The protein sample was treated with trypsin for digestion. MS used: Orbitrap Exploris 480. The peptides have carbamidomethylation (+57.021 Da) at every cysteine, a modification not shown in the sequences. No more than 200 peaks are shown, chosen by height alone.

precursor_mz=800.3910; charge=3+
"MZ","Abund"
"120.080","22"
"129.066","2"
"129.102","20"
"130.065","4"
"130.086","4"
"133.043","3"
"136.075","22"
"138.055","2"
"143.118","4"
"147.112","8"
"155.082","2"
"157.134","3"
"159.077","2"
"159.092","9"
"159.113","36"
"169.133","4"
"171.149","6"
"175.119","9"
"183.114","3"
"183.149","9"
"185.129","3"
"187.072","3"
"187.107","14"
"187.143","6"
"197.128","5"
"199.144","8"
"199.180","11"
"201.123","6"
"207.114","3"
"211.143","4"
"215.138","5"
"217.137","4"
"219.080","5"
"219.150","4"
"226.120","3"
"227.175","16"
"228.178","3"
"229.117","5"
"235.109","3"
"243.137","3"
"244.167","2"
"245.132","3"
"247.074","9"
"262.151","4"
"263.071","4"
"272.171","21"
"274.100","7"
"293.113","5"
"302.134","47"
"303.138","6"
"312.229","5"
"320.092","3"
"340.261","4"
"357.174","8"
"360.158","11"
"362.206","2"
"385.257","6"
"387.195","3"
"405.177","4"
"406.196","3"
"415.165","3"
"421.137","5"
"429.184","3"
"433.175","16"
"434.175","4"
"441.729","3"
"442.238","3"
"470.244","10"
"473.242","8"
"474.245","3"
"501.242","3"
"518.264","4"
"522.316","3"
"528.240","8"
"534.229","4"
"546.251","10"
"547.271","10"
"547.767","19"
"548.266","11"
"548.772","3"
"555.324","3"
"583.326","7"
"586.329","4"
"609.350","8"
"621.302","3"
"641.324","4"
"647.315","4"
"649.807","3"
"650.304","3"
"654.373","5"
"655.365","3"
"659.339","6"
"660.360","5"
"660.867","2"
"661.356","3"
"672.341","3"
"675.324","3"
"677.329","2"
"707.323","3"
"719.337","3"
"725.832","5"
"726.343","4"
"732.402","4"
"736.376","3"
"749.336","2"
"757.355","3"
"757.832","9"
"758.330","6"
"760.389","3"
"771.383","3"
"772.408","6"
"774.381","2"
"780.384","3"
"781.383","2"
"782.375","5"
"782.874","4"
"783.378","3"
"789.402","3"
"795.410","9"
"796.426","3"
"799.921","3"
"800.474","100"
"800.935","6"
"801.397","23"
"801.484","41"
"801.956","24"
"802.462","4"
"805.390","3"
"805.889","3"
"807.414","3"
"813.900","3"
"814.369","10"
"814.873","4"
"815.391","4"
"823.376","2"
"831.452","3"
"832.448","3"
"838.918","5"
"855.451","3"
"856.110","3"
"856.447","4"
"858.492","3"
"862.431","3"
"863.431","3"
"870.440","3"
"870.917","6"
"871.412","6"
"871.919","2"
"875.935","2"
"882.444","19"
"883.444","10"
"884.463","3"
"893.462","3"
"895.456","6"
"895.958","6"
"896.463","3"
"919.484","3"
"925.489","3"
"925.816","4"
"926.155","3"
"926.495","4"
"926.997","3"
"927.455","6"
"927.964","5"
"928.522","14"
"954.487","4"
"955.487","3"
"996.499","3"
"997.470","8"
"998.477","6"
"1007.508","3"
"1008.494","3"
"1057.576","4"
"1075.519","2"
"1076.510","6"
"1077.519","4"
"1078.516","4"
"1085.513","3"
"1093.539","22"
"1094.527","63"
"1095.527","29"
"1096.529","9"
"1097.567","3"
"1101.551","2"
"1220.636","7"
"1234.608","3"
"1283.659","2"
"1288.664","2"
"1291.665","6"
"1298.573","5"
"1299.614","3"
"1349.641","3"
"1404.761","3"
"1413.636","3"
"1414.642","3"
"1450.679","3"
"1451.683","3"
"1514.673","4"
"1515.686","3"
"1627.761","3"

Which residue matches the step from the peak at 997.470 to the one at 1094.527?
The gap comes to 97.057. The residue that fits is proline (P), residue mass 97.053.

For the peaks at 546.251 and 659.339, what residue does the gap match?
Between the peaks lies a gap of 113.088, matching leucine or isoleucine (L/I), for which the residue mass is 113.084.

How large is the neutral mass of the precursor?
The expression (m/z − 1.00728) × 3 evaluates to 2398.151 Da.

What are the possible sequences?
SVDMIILLTDGM(+15.99)PN(+0.98)SGESHLPR
ID confidence: 99%

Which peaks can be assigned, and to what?
1094.527 = y10; 302.134 = b3; 159.113 = a2; 1095.527 = y10 13C; 272.171 = y2; 547.767 = y10++; 882.444 = y8; 227.175 = int(II); 433.175 = b4; 187.107 = b2; 199.180 = int(II-CO); 548.266 = y10++ 13C; 360.158 = int(DMI); 883.444 = y8 13C; 546.251 = b5; 814.369 = y15++; 1096.529 = y10 13C2; 183.149 = int(LP-CO); 795.410 = y7; 757.832 = y14++; 175.119 = y1; 247.074 = int(DM); 997.470 = y9; 609.350 = y5; 528.240 = b5-H2O; 473.242 = int(DMII); 871.412 = y16++ 13C; 1076.510 = y10-H2O; 659.339 = b6; 927.455 = y17++; 870.917 = y16++; 187.143 = int(LT-CO); 998.477 = y9 13C; 385.257 = y3; 758.330 = y14++ 13C; 303.138 = b3 13C; 895.958 = y17-CH4SO++ 13C; 895.456 = y17-CH4SO++; 215.138 = int(LT); 782.375 = y15-CH4SO++; 421.137 = int(TDGM(+15.99)); 927.964 = y17++ 13C; 197.128 = int(LT-H2O); 219.080 = int(DM-CO); 838.918 = y16-CH4SO++; 725.832 = y14-CH4SO++; 1298.573 = y12; 405.177 = a4; 1077.519 = y10-H2O 13C; 782.874 = y15-CH4SO++ 13C; 814.873 = y15++ 13C; 641.324 = b6-H2O; 1514.673 = y14; 211.143 = int(LP); 434.175 = b4 13C; 518.264 = a5; 217.137 = int(MI-CO); 1078.516 = y10-H2O 13C2; 340.261 = int(IIL); 783.378 = y15-CH4SO++ 13C2; 548.772 = y10++ 13C2; 245.132 = int(MI); 415.165 = b4-H2O; 187.072 = int(GE); 1515.686 = y14 13C; 522.316 = y4; 441.729 = y8++; 896.463 = y17-CH4SO++ 13C2; 771.383 = y21+++; 320.092 = int(DGM(+15.99)); 228.178 = int(II) 13C; 474.245 = int(DMII) 13C; 1627.761 = y15; 871.919 = y16++ 13C2; 159.077 = int(GE-CO)